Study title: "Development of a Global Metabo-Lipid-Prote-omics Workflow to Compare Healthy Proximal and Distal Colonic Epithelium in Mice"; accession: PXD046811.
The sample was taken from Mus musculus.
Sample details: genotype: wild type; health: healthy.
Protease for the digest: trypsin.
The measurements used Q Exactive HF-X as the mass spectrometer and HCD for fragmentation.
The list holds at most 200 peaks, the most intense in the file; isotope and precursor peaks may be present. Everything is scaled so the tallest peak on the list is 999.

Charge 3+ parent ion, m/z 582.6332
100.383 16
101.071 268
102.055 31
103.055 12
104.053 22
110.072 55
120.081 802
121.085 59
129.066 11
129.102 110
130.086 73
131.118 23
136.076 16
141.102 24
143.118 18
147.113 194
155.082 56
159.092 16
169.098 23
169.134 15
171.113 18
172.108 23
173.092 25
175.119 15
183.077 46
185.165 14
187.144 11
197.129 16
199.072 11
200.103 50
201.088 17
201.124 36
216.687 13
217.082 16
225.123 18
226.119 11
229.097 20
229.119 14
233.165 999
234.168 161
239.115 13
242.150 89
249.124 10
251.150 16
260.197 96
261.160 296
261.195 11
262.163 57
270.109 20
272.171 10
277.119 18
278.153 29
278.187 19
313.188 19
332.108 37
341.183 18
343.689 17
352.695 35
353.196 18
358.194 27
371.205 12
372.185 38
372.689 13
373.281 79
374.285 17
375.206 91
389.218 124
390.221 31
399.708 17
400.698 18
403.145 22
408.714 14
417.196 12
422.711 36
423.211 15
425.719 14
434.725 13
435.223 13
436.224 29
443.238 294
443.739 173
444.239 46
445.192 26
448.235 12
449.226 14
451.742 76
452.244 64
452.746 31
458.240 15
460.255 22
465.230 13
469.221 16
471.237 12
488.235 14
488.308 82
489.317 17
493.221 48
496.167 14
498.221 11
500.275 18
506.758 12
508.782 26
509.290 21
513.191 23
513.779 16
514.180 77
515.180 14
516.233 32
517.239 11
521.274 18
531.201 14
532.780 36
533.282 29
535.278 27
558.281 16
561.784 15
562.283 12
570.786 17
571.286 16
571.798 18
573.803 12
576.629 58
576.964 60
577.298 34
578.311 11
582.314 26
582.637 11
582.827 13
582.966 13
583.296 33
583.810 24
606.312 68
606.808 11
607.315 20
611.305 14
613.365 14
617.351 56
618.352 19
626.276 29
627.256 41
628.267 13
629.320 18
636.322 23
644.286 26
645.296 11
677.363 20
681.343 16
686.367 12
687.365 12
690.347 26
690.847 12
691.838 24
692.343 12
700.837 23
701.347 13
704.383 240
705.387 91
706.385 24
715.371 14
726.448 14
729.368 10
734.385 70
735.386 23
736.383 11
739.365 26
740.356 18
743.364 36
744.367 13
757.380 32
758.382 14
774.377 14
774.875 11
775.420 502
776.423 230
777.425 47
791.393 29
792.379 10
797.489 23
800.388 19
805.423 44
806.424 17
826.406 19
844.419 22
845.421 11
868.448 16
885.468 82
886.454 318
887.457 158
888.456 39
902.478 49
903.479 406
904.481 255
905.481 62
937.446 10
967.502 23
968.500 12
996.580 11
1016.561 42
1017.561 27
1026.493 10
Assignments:
ion	m/z
y(1) +K	147.113
y(2) +N	261.160
y(6)	844.419
y(6)(2+)	422.711
y(7)(2+) +P	471.237
y(9)(2+) +LT	578.311
b(6)	704.383
b(6)(2+)	352.695
b(7) +T	805.423
b(8) +P	902.478
b(8)(2+)	451.742
b(9)(2+) +P	500.275
b(12)(2+) +WHY	743.364
b(13)(2+) +N	800.388
y(1)-H2O	129.102
y(1)-NH3	130.086
b(6)-H2O	686.367
b(6)-H2O(2+)	343.689
b(8)-NH3	885.468
b(8)-NH3(2+)	443.238
b(13)-H2O(2+)	791.393
a(1)	101.071
a(7)	777.425
precursor-H2O(3+)	576.629
precursor(3+)	582.637
imm E	102.055
imm H	110.072
imm Y	136.076
imm W	159.092
y(2) M+1	262.163
b(6)(2+) M+1	353.196
y(6)(2+) M+1	423.211
b(8)-NH3(2+) M+1	443.739
b(8)-NH3(2+) M+2	444.239
b(8)(2+) M+1	452.244
b(8)(2+) M+2	452.746
precursor-H2O(3+) M+1	576.964
precursor-H2O(3+) M+2	577.298
precursor(3+) M+1	582.966
b(6) M+1	705.387
b(6) M+2	706.385
b(7) M+1	806.424
y(6) M+1	845.421
Assignment: QHVEPLTPPWHYNK
Conf.: 45%
Neutral mass: 1744.878 Da
Probable co-eluting peptide: FLQASEDLLK (2+, m/z 582.32): y(2) 260.197, y(3) 373.281, b(3) 389.218, b(4) 460.255, y(4) 488.308, y(5) 617.351, y(7) 775.420, y(8) 903.479, y(9) 1016.561